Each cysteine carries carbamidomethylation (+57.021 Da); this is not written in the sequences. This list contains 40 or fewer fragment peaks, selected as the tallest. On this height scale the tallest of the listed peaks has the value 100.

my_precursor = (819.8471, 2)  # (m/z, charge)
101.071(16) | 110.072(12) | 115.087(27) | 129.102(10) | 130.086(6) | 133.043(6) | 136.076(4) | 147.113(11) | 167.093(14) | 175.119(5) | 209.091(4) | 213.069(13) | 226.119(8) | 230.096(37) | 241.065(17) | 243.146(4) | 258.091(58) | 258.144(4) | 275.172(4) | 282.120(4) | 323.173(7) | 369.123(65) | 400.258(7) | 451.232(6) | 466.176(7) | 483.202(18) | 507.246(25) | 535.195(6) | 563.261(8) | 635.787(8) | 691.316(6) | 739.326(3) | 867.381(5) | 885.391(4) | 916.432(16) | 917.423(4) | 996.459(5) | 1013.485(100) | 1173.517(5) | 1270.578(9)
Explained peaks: y1 +K (147.113); y2 +Q (275.172); y4 +CQ (563.261); y5 +Q (691.316); y7 +PQ (916.432); y8 +P (1013.485); y8^2 (507.246); y9 +C (1173.517); y10 +P (1270.578); y10^2 (635.787); b2 +CP (258.091); b3 +Q[-17.0265] (369.123); b4 +P (466.176); y1-18 (129.102); y1-17 (130.086); y2-17 (258.144); y8-17 (996.459); a1 (133.043); a2 (230.096); internal PQ[-17.0265] (209.091); internal PQ (226.119); internal PPQ (323.173); internal PPQQ (451.232); internal CPPQ (483.202); imm. Q (101.071)
Sequence: CPQ[-17.0265]PCPPQQCQQK 75% / none of these 25%

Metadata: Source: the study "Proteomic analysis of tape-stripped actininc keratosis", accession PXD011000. The sample was taken from Homo sapiens. Recorded for this sample: material: skin stratum corneum (tape strip); clinical group: actinic keratosis lesion. enzyme=trypsin. Data were collected with HCD fragmentation on Q Exactive.